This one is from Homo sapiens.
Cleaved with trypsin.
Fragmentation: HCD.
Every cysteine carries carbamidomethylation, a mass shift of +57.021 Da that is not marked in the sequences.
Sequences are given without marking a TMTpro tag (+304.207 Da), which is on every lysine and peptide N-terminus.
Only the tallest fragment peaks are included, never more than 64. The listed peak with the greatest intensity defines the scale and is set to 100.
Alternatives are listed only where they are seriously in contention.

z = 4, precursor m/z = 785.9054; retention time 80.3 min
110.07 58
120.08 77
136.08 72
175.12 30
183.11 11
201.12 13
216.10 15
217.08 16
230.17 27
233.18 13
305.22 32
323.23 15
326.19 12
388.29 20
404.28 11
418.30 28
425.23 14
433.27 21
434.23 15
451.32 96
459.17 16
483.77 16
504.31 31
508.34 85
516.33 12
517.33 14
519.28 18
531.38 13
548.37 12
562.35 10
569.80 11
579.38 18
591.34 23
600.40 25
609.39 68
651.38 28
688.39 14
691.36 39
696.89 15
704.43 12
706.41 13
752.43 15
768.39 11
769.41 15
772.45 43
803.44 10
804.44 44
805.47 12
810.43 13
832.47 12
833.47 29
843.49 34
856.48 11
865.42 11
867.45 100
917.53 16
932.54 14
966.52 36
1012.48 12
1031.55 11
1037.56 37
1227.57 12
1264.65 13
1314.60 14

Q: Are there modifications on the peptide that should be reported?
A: No, nothing to report.

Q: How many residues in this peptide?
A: Its length is 26 residues.

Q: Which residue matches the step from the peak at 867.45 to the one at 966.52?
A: Peak-to-peak difference 99.07; matches valine (V), residue mass 99.07.

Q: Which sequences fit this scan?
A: QAFTDVATGSLGQGLGAACGMAYTGK - 0.99

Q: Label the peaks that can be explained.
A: b_5 at 867.45, y_1 at 451.32, y_2 at 508.34, Imm-F at 120.08, Imm-Y at 136.08, y_3 at 609.39, y_4 at 772.45, b_7 at 1037.56, b_6 at 966.52, y_5 at 843.49, intact tag at 305.22, b_2 at 504.31, b_3 at 651.38, b_1 at 433.27, internal TD at 217.08, b_4 at 752.43, internal SL at 201.12, b_10-H2O at 1264.65, y_7 at 1031.55, internal SL-H2O at 183.11